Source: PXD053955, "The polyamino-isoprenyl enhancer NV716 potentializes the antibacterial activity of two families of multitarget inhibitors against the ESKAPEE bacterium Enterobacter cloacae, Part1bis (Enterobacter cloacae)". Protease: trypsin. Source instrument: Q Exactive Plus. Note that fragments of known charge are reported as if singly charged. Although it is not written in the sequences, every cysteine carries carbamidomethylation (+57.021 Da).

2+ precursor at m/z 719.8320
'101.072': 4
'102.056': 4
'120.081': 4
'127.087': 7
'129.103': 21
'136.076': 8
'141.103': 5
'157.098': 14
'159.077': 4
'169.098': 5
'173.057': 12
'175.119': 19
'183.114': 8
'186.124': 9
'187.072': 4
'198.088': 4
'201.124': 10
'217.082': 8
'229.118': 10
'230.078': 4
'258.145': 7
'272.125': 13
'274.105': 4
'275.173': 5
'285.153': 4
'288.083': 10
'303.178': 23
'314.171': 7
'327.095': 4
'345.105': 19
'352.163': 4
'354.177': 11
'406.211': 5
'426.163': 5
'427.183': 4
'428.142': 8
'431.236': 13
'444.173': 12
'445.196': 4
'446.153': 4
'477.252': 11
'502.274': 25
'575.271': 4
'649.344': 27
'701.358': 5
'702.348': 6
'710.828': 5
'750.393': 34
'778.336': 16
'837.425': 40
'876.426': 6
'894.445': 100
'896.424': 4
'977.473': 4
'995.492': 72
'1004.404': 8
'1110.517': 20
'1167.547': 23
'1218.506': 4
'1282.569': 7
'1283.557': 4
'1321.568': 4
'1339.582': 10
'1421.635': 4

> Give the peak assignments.
175.12 [y1 +R], 303.18 [y3 +GA], 431.24 [y4 +Q], 502.27 [y5 +A], 649.34 [y6 +F], 750.39 [y7 +T], 837.43 [y8 +S], 894.45 [y9 +G], 995.49 [y10 +T], 1110.52 [y11 +D], 1167.55 [y12 +G], 1282.57 [y13 +D], 1339.58 [y14 +G], 157.10 [b2 +VG], 272.13 [b3 +D], 444.17 [b5 +GD], 876.43 [y9-H2O], 575.27 [y12-H2O++], 1321.57 [y14-H2O], 426.16 [b5-H2O], 129.10 [a2], 710.83 [precursor-H2O++], 159.08 [int TG], 173.06 [int GD], 217.08 [int DT], 230.08 [int GDG], 274.11 [int GDT], 288.08 [int DGD], 345.11 [int GDGD], 101.07 [imm Q], 120.08 [imm F]

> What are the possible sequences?
VGDGDTGSTFAQGAR
Confidence: 99%